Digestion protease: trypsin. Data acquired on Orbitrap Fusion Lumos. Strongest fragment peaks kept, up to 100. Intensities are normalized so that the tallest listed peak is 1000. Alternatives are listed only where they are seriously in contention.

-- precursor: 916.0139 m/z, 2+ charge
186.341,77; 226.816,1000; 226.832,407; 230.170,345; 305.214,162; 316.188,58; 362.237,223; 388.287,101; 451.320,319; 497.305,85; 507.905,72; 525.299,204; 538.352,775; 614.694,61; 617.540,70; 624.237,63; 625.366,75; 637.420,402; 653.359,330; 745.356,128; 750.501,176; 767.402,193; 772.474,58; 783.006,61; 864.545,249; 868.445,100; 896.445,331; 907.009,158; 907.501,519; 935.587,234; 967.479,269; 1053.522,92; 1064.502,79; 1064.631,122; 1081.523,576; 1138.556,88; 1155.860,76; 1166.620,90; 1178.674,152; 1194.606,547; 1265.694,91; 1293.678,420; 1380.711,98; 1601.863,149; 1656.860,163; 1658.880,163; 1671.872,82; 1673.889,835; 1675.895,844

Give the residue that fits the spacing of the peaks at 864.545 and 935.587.
Difference 71.042, in line with alanine (A) (residue mass 71.037).

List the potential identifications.
[+304.2071]-GYQNEANLVSK[+304.2071] (very high)

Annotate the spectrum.
y1 (451.320); y2 (538.352); y3 (637.420); y4 (750.501); y5 (864.545); y6 (935.587); y7 (1064.631); y8 (1178.674); b1 (362.237); b2 (525.299); b3 (653.359); b4 (767.402); b5 (896.445); b6 (967.479); b7 (1081.523); b8 (1194.606); b9 (1293.678); b10 (1380.711); b7-NH3 (1064.502); a2 (497.305); a3 (625.366); a5 (868.445); a8 (1166.620); parent-H2O++ (907.009); parent-NH3++ (907.501); intact tag (305.214)

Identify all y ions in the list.
y1, y2, y3, y4, y5, y6, y7 and y8.

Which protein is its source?
Uncharacterized protein (Bd0401, Q6MQQ9), residues 698 to 708.

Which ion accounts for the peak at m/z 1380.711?
m/z 1380.711 is labelled b10, which refers to the first 10 residues (GYQNEANLVS), charge 1+.

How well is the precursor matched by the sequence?
Calculated m/z 916.0139 implies an error of 0.0 ppm.